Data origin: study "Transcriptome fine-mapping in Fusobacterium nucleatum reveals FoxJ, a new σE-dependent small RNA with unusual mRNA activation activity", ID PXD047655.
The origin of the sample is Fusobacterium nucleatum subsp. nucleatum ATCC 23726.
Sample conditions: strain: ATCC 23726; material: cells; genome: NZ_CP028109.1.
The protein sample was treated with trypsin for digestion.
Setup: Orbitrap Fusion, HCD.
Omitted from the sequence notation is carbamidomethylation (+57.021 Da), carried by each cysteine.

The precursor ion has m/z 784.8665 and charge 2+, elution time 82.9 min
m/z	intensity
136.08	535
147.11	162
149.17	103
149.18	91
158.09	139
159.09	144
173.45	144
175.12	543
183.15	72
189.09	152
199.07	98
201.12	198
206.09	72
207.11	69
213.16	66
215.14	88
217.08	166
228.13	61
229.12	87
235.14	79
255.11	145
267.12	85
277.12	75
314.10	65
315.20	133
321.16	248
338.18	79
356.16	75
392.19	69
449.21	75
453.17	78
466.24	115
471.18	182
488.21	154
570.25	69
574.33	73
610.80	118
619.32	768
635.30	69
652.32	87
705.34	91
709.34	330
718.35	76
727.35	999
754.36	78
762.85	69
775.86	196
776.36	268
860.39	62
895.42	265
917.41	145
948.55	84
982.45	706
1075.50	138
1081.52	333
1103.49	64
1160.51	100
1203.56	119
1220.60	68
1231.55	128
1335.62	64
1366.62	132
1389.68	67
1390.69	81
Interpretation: DTDRVSWGWGAYR
Conf.: confident
Modified residues: none; Precursor mass error: +1.1 ppm; Share of listed intensity explained: 76%; Bond coverage: 12 of 12; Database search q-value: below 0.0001; Protein's organism: Fusobacterium nucleatum; Observed mass: 1567.718 Da; Stretches of unproven order: none
Ions assigned: imm(Y) = 136.08, y1-NH3 = 158.09, imm(W) = 159.09, y1 = 175.12, a2 = 189.09, b2-H2O = 199.07, b2 = 217.08, b3-H2O = 314.10, y2-NH3 = 321.16, y2 = 338.18, y3-NH3 = 392.19, y4-NH3 = 449.21, y4 = 466.24, b4-NH3 = 471.18, b4 = 488.21, b5-NH3 = 570.25, y10-NH3 2+ = 610.80, y10 2+ = 619.32, y5-NH3 = 635.30, y5 = 652.32, y6 = 709.34, y12-H2O 2+ = 718.35, y12 2+ = 727.35, parent-H2O 2+ = 775.86, parent-NH3 2+ = 776.36, b7 = 860.39, y7 = 895.42, b8 = 917.41, y8 = 982.45, a9 = 1075.50, y9 = 1081.52, b9 = 1103.49, b10 = 1160.51, a11 = 1203.56, y10-NH3 = 1220.60, b11 = 1231.55, y11-NH3 = 1335.62